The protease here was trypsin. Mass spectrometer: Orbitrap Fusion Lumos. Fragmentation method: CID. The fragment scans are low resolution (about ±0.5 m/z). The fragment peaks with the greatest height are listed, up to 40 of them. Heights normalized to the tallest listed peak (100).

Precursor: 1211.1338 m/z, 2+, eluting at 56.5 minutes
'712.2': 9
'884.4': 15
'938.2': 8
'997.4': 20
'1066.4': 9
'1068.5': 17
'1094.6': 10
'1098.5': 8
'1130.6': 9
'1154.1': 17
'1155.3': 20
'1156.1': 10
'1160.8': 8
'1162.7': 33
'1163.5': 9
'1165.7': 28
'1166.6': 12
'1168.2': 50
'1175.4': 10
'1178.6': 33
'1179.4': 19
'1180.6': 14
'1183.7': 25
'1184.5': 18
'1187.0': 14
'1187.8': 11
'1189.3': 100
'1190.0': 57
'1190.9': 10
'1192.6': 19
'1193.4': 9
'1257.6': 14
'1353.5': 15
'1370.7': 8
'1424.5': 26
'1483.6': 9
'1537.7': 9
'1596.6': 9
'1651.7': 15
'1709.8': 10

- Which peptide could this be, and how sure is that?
  [+229.1629]-PSQVENLASSLQLITEC[+57.0215]FR 90%

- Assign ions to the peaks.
  1424.5 is y12; 997.4 is b7; 1068.5 is b8; 1651.7 is y14; 884.4 is b6; 1353.5 is y11; 1709.8 is b14; 1596.6 is b13; 712.2 is y5; 1066.4 is y8; 1483.6 is b12; 1537.7 is y13; 938.2 is y7

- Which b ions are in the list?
  b6, b7, b8, b12, b13 and b14.

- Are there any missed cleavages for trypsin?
  No.

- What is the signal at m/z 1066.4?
  Peak at m/z 1066.4, assigned y8: the last 8 residues (QLITECFR), charge 1+.

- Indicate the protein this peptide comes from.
  Ataxin-10 (ATXN10, Q9UBB4), residues 68 to 86.